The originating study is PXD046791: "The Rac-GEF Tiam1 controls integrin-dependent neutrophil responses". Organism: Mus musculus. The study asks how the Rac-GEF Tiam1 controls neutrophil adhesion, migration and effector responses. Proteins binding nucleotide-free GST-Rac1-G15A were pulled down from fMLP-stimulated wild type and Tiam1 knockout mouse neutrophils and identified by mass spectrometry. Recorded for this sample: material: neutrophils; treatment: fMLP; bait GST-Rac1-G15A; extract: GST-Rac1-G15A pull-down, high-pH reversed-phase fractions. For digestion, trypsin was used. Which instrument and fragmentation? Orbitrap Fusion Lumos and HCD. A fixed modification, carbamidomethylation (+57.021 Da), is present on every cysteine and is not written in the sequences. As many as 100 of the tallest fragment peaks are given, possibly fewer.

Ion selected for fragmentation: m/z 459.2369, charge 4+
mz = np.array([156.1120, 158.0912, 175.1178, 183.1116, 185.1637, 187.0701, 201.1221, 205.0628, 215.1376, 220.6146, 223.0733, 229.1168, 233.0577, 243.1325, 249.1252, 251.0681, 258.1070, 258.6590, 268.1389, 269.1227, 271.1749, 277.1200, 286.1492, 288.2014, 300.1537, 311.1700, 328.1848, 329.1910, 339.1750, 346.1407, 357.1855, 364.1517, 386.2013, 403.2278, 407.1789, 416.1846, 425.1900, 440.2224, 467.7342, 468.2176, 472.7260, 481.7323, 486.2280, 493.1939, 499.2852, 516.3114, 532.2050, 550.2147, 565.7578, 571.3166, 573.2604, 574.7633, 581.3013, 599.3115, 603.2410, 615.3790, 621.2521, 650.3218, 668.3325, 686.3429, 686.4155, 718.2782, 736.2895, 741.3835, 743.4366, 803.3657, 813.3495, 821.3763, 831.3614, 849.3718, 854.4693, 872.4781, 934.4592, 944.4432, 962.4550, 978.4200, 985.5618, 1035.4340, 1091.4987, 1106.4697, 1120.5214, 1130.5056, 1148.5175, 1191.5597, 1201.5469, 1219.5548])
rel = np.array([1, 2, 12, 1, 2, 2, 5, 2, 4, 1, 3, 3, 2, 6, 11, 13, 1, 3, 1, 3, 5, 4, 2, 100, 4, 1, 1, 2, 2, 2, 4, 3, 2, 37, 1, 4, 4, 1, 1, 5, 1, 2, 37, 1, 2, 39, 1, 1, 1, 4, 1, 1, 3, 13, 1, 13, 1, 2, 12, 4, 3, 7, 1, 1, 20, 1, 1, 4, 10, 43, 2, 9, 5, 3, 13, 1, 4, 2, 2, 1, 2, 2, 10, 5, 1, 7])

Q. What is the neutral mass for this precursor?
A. It is 1832.918 Da, since (m/z − 1.00728) × 4 gives that value.

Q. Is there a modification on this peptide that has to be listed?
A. Yes, the following: dioxidation on M7.

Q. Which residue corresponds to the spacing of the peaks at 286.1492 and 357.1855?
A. A gap of 71.0363 fits alanine (A), residue mass 71.0371.

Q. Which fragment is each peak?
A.
* 175.1178 = y1 +R
* 288.2014 = y2 +I
* 403.2278 = y3 +D
* 516.3114 = y4 +L
* 258.6590 = y4++
* 615.3790 = y5 +V
* 686.4155 = y6 +A
* 743.4366 = y7 +G
* 872.4781 = y8 +E
* 985.5618 = y9 +L
* 286.1492 = b2 +ER
* 357.1855 = b3 +A
* 486.2280 = b4 +E
* 599.3115 = b5 +I
* 686.3429 = b6 +S
* 849.3718 = b7 +M(diox)
* 425.1900 = b7++
* 962.4550 = b8 +L
* 481.7323 = b8++
* 1091.4987 = b9 +E
* 1148.5175 = b10 +G
* 574.7633 = b10++
* 1219.5548 = b11 +A
* 158.0912 = y1-NH3
* 271.1749 = y2-NH3
* 386.2013 = y3-NH3
* 499.2852 = y4-NH3
* 854.4693 = y8-H2O
* 268.1389 = b2-H2O
* 269.1227 = b2-NH3
* 339.1750 = b3-H2O
* 468.2176 = b4-H2O
* 581.3013 = b5-H2O
* 668.3325 = b6-H2O
* 831.3614 = b7-H2O
* 416.1846 = b7-H2O++
* 944.4432 = b8-H2O
* 472.7260 = b8-H2O++
* 1130.5056 = b10-H2O
* 565.7578 = b10-H2O++
* 1201.5469 = b11-H2O
* 329.1910 = a3
* 571.3166 = a5
* 821.3763 = a7
* 934.4592 = a8
* 1120.5214 = a10
* 1191.5597 = a11
* 183.1116 = int(IS-H2O)
* 187.0701 = int(EG)
* 201.1221 = int(IS)
* 215.1376 = int(EI-CO)
* 223.0733 = int(SM(diox)-CO)
* 229.1168 = int(LD)
* 233.0577 = int(SM(diox)-H2O)
* 243.1325 = int(EI)
* 249.1252 = int(M(diox)L-CO)
* 251.0681 = int(SM(diox))
* 258.1070 = int(EGA)
* 277.1200 = int(M(diox)L)
* 300.1537 = int(LEG)
* 328.1848 = int(VLD)
* 346.1407 = int(ISM(diox)-H2O)
* 364.1517 = int(ISM(diox))
* 493.1939 = int(EISM(diox))

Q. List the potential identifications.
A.
- ERAEISM(diox)LEGAVLDIR | probable, 90%

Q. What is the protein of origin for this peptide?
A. Glutathione S-transferase class-mu 26 kDa isozyme (P08515, Schistosoma japonicum), residues 88 to 103.

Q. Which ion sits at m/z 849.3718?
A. The peak at m/z 849.3718 is b7: the first 7 residues (ERAEISM), charge 1+.

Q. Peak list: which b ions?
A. b2, b3, b4, b5, b6, b7, b8, b9, b10 and b11.